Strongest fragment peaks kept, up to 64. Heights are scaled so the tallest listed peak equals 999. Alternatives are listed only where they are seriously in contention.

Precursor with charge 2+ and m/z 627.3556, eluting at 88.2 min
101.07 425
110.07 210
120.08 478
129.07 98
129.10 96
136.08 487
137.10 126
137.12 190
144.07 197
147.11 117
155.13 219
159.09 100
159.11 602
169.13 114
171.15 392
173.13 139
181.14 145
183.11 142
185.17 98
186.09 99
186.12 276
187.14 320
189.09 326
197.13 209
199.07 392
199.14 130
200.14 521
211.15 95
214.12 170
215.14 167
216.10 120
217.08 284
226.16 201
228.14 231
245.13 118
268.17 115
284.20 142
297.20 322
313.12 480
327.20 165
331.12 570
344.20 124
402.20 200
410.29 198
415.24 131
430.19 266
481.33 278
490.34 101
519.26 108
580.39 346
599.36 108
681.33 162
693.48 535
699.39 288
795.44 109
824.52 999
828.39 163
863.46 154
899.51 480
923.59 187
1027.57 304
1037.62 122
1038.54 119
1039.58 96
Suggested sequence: DTNVMLVALAAK[Label:13C(6)15N(2)] (prob. 99%)
Calculated mass: 1252.6941 Da
Mass error: +2.1 ppm
Share of listed intensity explained: 43%
Backbone bonds with an ion: 10 of 11
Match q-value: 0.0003
From protein: Cytoskeleton-associated protein 5 (CKAP5, Q14008)
Protein positions: 331-342
Taxon: Homo sapiens
Fragment ions: y1-H2O at 137.12, y1 at 155.13, a2 at 189.09, b2-H2O at 199.07, b2 at 217.08, y2 at 226.16, internal LVA at 284.20, y3 at 297.20, b3-H2O at 313.12, internal ALAA at 327.20, b3 at 331.12, internal VML at 344.20, a4 at 402.20, y4 at 410.29, internal MLVA at 415.24, b4 at 430.19, y5 at 481.33, y6 at 580.39, y7 at 693.48, y8 at 824.52, y9 at 923.59, y10 at 1037.62

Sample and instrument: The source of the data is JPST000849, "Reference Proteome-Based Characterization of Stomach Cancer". The origin of the sample is Homo sapiens. Sample conditions: strain: SNU-1; material: cells; health: stomach cancer; fraction: fraction 7. The proteins had been digested by trypsin. Data were collected with HCD fragmentation on Q Exactive.